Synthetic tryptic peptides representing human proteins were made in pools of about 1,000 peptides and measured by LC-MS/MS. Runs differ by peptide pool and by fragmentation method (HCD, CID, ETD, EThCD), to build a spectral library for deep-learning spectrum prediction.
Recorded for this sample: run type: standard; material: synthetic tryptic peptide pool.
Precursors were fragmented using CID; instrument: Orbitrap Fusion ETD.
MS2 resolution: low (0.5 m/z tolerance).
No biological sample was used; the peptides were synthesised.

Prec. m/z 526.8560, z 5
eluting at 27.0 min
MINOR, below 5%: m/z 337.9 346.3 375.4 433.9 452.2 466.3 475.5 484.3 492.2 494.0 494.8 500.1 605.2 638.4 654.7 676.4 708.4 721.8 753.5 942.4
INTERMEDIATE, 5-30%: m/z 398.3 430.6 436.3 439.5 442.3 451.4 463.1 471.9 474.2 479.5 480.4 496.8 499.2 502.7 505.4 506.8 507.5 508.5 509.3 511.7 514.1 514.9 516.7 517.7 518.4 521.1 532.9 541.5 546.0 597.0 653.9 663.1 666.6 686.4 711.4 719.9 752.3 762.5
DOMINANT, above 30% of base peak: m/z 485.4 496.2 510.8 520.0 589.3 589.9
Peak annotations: [(442.3, "y10^3 or b8-H2O^2"), (451.4, "b8^2"), (480.4, "y11^3 or y3-H2O"), (485.4, "b12^3"), (496.2, "y7^2"), (532.9, "b9^2"), (546.0, "y8^2"), (589.3, "y9^2"), (597.0, "b10^2"), (653.9, "b11^2 or y10-H2O^2"), (663.1, "y10^2"), (719.9, "y11^2")]
ID: TNHHLANLYQNM[Oxidation]SVLENHHWR (secure)
Modifications: oxidation on M12
Calculated mass: 2629.2357 Da
Backbone bonds with an ion: 7 of 20